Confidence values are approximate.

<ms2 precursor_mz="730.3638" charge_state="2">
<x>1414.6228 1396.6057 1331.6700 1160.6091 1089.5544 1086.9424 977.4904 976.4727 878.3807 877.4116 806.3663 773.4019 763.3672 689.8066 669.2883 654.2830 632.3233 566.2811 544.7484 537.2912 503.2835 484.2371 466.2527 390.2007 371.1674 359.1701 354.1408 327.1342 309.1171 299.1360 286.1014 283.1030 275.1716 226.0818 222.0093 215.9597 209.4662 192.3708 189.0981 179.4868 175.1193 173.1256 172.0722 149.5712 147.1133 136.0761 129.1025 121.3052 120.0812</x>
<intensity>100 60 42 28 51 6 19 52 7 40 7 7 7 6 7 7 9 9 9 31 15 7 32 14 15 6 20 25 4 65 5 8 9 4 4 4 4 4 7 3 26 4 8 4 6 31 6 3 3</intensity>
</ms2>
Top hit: GNQALVNMEIDGAK (firm)
Elemental formula: C60H102N18O22S; Backbone bonds with an ion: 11 of 13; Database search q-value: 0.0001; Protein: von Willebrand factor A domain-containing protein 8 (LOC113501696, A0A7E5WDE9); Protein positions: 368-381; Organism: Trichoplusia ni; Measured neutral mass: 1458.713 Da
Fragment ions:
- y1, 147.1133
- y3, 275.1716
- y4, 390.2007
- y5, 503.2835
- y6, 632.3233
- y7, 763.3672
- y8, 877.4116
- y9, 976.4727
- y10, 1089.5544
- y11, 1160.6091
- b2, 172.0722
- b4, 371.1674
- y1-18, 129.1025
- b3-17, 283.1030
- b4-17, 354.1408

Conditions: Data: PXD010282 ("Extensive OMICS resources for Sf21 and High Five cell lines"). The study's record names Spodoptera frugiperda and Trichoplusia ni. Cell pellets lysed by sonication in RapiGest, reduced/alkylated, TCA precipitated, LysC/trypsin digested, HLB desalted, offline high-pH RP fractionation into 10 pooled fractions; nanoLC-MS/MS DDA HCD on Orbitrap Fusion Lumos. Recorded for this sample: strain: High Five; material: cells; extract: tryptic peptides, high pH reversed-phase prefractionated; method: MaxQuant Andromeda peak list, HCD FTMS. The digest was prepared with trypsin. Fragment peaks have been charge-reduced to 1+ wherever their charge could be determined.